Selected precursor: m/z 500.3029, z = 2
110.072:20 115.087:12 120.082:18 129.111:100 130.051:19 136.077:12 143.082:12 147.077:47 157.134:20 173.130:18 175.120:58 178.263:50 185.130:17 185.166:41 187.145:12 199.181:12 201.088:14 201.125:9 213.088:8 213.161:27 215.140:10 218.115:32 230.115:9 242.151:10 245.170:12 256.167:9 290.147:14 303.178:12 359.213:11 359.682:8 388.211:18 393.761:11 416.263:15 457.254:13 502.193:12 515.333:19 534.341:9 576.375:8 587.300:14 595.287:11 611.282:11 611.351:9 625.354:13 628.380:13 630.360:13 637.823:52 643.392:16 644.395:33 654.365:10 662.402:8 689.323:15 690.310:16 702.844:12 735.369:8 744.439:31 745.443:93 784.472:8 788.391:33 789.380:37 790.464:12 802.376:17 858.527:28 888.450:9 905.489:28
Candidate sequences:
  AAITQVLQR	90%
PTMs: none
Chemical formula: C43H78N14O13
Theoretical neutral mass: 998.5873 Da
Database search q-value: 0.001
Species: Rhizobium etli
Neutral mass: 998.591 Da
Residues whose order the peaks leave open: none
Fragment matches: 115.09 a2, 143.08 b2, 175.12 y1, 256.17 b3, 303.18 y2, 416.26 y3, 515.33 y4, 643.39 y5, 744.44 y6

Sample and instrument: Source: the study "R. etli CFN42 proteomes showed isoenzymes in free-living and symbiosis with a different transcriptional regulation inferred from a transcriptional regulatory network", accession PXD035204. This one is from Rhizobium etli CFN 42. Sample details: strain: CFN42; material: bacteroids from root nodules; setting: symbiosis with Phaseolus vulgaris; time: 18 days post-inoculation. For digestion, trypsin was used. The instrument was LTQ, and the fragmentation method was HCD.